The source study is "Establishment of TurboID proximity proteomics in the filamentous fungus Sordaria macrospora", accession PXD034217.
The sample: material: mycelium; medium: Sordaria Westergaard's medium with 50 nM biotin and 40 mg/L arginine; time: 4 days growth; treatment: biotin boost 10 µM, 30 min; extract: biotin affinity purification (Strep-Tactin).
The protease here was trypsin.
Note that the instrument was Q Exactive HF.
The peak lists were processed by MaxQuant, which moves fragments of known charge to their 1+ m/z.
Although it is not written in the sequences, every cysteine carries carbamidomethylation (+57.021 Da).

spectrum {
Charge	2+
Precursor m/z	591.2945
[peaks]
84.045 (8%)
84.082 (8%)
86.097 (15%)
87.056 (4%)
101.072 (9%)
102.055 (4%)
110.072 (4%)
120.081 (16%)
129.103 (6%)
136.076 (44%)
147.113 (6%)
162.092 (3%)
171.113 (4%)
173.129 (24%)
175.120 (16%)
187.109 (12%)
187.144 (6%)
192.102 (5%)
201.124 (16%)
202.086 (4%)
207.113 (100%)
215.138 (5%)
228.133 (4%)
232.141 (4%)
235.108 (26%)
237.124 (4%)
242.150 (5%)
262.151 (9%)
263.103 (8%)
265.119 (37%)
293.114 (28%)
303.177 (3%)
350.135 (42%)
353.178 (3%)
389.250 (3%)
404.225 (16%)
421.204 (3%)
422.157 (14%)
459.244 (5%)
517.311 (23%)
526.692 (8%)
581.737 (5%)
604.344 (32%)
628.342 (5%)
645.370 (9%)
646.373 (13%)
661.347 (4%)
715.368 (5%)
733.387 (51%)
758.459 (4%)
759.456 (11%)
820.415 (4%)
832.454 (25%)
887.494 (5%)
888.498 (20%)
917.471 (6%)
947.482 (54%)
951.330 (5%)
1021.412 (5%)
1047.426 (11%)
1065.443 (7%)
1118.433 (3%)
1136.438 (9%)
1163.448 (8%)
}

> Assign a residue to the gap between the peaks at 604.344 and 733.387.
The residue matching the gap of 129.043 is glutamate (E), residue mass 129.043.

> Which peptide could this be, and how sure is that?
  SFDVESQTLR [confident, 99%]

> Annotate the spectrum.
y1 (175.120) | y3 (389.250) | y4 (517.311) | y5 (604.344) | y6 (733.387) | y7 (832.454) | y8 (947.482) | b2 (235.108) | b3 (350.135) | y6-H2O (715.368) | a2 (207.113) | TL-CO internal (187.144) | TL internal (215.138) | FD internal (263.103) | immonium E-H2O (84.045) | immonium L/I (86.097) | immonium Q (101.072) | immonium E (102.055) | immonium F (120.081)